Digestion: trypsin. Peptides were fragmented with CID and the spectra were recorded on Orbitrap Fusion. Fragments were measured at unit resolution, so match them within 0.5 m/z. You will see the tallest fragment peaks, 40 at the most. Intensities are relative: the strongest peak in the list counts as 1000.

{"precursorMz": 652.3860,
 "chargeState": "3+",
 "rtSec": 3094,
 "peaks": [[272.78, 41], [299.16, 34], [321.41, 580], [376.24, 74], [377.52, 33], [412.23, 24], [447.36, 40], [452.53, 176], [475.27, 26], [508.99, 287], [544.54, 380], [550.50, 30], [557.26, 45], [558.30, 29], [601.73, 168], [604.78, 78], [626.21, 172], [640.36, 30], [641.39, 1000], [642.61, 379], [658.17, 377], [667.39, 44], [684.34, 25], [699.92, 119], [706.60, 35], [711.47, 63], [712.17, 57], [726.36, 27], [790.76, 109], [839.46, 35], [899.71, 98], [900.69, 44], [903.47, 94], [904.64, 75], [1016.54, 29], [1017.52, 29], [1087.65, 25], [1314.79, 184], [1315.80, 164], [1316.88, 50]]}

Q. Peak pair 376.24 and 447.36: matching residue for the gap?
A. Peak-to-peak difference 71.12; matches alanine (A), residue mass 71.04.

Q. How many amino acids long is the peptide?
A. Number of residues: 14.

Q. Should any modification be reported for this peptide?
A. Yes. Mods: a TMT 6/10/11-plex tag on the N-terminus, oxidation on M1 and a TMT 6/10/11-plex tag on K14.

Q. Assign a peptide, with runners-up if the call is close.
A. (+229.16)-M(+15.99)ALDNLLANLPPAK(+229.16)
Est. probability: 99%
Runners-up: -

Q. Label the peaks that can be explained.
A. y(4) at 641.39; y(4) 2+ at 321.41; b(8) 2+ or y(3) at 544.54; b(10) 2+ at 658.17; b(7) 2+ at 508.99; b(10) at 1314.79; b(6) 2+ at 452.53; b(9) 2+ at 601.73; b(10) 13C at 1315.80; b(13) 2+ at 790.76; b(6) at 903.47; y(1) at 376.24; y(3) 2+ at 272.78; y(2) at 447.36; b(11) 2+ at 706.60; y(10) 2+ at 640.36; b(7) at 1016.54; b(8) at 1087.65

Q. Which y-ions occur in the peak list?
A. y1, y2, y3, y4 and y10.

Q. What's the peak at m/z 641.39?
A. The identity of the m/z 641.39 peak is y(4): the last 4 residues (PPAK), charge 1+.

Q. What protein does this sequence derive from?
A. GTPase-activating protein and VPS9 domain-containing protein 1 (GAPVD1, Q14C86), residues 435 to 448.